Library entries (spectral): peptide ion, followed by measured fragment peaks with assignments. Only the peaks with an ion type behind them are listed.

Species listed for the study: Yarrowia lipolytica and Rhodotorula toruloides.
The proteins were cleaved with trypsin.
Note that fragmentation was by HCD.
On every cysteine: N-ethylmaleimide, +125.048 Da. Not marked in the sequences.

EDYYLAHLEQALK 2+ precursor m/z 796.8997
110.071 110 immonium H
129.101 143 y1-H2O
130.085 135 y1-NH3
136.075 564 immonium Y
147.113 197 y1
245.077 216 b2
260.195 196 y2
408.140 372 b3
455.260 177 y8++
553.192 116 b4-H2O
571.202 228 b4
588.337 203 y5
593.335 121 y10++
656.295 142 a5
674.865 532 y11++
684.281 148 b5
701.417 210 y6
787.894 726 precursor-H2O++
838.476 606 y7
909.513 999 y8
1022.593 502 y9
1185.666 290 y10
1262.559 161 b10
1333.597 366 b11
1446.688 136 b12
Confidence: 0.99